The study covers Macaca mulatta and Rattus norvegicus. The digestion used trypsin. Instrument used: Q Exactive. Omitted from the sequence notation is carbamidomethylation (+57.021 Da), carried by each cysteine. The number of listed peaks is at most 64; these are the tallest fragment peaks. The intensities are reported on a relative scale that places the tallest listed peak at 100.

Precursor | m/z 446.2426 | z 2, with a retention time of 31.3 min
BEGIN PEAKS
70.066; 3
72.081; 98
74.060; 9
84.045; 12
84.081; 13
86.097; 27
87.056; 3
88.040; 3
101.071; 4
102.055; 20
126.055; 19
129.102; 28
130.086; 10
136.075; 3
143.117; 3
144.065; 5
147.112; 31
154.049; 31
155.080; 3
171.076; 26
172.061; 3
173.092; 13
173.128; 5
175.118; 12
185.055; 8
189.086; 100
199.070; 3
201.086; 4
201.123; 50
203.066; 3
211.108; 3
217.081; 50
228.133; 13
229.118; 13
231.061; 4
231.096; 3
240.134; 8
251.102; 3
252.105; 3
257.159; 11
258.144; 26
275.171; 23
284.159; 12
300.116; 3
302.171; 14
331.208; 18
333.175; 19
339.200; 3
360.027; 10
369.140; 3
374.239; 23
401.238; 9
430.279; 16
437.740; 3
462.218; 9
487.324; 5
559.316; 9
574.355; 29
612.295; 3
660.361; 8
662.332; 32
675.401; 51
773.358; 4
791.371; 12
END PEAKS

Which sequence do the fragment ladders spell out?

The neutral mass of the precursor (m/z 446.2426, 2+) is 890.471 Da.

y ladder (C-terminus first), start = water + proton (19.018):
y1 147.112: +128.094 = K
y2 275.171: +128.059 = Q
y3 374.239: +99.068 = V
y4 487.324: +113.085 = L/I
y5 574.355: +87.031 = S
y6 675.401: +101.046 = T
What remains between the final y ion and the whole peptide (MH+)? 216.08 = a gap that fits D + T, or E + S (order open)

That gives [gap 216.08]TSLVQK; these steps do not settle the rest. Each L may be isoleucine.

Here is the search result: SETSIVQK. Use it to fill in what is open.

216.08 = SE (calculated 216.075)
Peptide mass: 890.471 Da (calculated).

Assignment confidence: high, 99%
Labelled peaks:
72.081 immonium V
74.060 immonium T
84.045 immonium E-18
84.081 immonium K-17
86.097 immonium L/I
101.071 immonium Q
102.055 immonium E
129.102 y_1-18
130.086 y_1-17
147.112 y_1
173.128 internal SI-28
189.086 a_2
199.070 b_2-18
201.123 internal SI
217.081 b_2
228.133 internal VQ
231.096 internal ET
257.159 y_2-18
258.144 y_2-17
275.171 y_2
284.159 internal TSI-18
300.116 b_3-18
302.171 internal TSI
374.239 y_3
401.238 internal TSIV
487.324 y_4
574.355 y_5
675.401 y_6